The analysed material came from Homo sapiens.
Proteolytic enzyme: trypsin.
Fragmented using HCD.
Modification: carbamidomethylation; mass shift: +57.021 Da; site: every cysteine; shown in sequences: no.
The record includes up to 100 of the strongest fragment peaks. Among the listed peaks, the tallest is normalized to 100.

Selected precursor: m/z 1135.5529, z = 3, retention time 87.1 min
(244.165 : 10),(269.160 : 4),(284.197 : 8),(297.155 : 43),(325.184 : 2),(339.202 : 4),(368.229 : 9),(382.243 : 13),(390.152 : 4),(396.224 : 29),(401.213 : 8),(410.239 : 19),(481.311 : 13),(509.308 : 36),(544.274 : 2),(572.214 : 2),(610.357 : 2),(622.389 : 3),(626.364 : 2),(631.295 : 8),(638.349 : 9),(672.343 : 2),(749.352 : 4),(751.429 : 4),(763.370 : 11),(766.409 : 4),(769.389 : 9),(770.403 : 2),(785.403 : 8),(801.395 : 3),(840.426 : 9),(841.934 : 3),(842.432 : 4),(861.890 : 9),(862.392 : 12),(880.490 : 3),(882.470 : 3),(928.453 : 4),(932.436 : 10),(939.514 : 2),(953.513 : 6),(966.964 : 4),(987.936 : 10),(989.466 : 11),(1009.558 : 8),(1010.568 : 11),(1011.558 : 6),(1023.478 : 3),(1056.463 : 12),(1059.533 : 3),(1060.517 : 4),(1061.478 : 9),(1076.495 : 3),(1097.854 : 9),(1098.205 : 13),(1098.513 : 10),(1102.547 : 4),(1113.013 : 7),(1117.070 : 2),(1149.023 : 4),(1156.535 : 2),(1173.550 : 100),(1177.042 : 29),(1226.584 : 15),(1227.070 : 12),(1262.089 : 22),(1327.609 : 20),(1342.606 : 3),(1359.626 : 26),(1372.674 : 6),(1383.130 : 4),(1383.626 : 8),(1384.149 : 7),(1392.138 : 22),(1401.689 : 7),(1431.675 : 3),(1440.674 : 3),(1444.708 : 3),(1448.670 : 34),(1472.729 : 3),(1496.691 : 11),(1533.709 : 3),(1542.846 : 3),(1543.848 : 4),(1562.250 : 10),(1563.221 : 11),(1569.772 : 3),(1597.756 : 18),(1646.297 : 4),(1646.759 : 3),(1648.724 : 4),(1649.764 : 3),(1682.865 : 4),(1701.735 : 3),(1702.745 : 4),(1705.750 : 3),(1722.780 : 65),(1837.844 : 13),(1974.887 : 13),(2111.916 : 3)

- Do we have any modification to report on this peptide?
  None.

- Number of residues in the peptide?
  Peptide length = 31 residues.

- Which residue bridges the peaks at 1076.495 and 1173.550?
  The residue mass of proline (P) is 97.053, which matches the gap of 97.055.

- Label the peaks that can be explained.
  1173.550: y10
1722.780: y14
297.155: internal-PAGA
509.308: b6
1448.670: y25²⁺
396.224: internal-PAGAV
1177.042: y20²⁺
1359.626: y11
1392.138: y24²⁺
1262.089: y22²⁺
1327.609: y23²⁺
410.239: b5
1597.756: y29²⁺
1226.584: y21²⁺
1974.887: y16
382.243: a5
481.311: a6
862.392: y14²⁺ iso1
1056.463: y17²⁺
989.466: y8
1496.691: y12
763.370: y6
1562.250: y28²⁺
987.936: y16²⁺
861.890: y14²⁺
1097.854: y30³⁺
401.213: y3
1383.626: y24-NH3²⁺
284.197: internal-AVL
1113.013: y18²⁺
953.513: b10
1646.297: y30²⁺
1682.865: b17
1383.130: y24-H2O²⁺
751.429: b8
339.202: b4
842.432: b17²⁺ iso1
390.152: internal-HHD
622.389: b7
882.470: b9
1076.495: y9
1705.750: y14-NH3
1533.709: y27²⁺
2111.916: y17
841.934: b17²⁺
1342.606: y11-NH3
1156.535: y10-NH3

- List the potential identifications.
  * IPAGAVLEMAVGALHHDPEHWPSPETFNPER, 99%